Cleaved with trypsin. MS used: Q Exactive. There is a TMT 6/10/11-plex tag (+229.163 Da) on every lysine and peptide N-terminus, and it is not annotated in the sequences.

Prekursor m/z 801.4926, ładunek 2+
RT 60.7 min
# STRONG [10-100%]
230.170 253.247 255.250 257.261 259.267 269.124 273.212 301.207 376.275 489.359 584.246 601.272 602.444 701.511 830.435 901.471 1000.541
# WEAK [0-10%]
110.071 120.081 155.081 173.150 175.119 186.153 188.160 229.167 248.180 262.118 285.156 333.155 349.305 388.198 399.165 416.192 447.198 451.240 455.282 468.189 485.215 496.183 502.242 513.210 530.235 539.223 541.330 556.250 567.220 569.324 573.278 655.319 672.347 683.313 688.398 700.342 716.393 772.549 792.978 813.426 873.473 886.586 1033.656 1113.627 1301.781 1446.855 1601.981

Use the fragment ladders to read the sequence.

The precursor ion (m/z 801.4926, charge 2+) has a neutral mass of 1600.971 Da.

Reading from the C-terminal end, the y series starts at water plus a proton (19.018):
y1 376.275: +357.257 = K(+229.16)
y2 489.359: +113.084 = L/I
y3 602.444: +113.085 = L/I
y4 701.511: +99.067 = V
y5 772.549: +71.038 = A
y6 886.586: +114.037 = N
y7 1033.656: +147.070 = F
y? 1301.781: +268.125 = an unread stretch
Subtract the last y ion from the whole peptide (MH+): 300.20 = A with the terminal +229.16

The b ladder begins at 1.007 (a proton) and is read from the N-terminus:
b1 301.207: +300.200 = A with the terminal +229.16
b3 455.282: +154.075 = a gap that could be G + P
b4 569.324: +114.042 = N
b5 716.393: +147.069 = F
b6 830.435: +114.042 = N
b7 901.471: +71.036 = A
b8 1000.541: +99.070 = V
b9 1113.627: +113.086 = L/I
From the final b ion to the full peptide (MH+, water subtracted): 470.34 = a gap that could be K(+229.16) + L/I

Result: A<gap 154.075>NFNAVLLK, incomplete where a mass is shown. Each L may be isoleucine.

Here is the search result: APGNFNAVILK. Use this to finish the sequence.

The gap of 154.075 is PG, calculated 154.074.
Total: 1600.971 Da calculated, 1600.971 Da from the precursor.

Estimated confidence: firm
Peak annotations: y1 at 376.28, y2 at 489.36, y3 at 602.44, y4 at 701.51, y5 at 772.55, y6 at 886.59, y7 at 1033.66, y10 at 1301.78, b1 at 301.21, b3 at 455.28, b4 at 569.32, b5 at 716.39, b6 at 830.44, b7 at 901.47, b8 at 1000.54, b9 at 1113.63, a1 at 273.21, a4 at 541.33, a5 at 688.40, a7 at 873.47, prec-NH3 2+ at 792.98, prec at 1601.98, internal PGN at 269.12, internal NAV at 285.16, internal FNA at 333.16, internal PGNF at 416.19, internal NFNA at 447.20, internal PGNFN at 530.24, internal PGNFNA at 601.27, immonium F at 120.08, whole tag at 230.17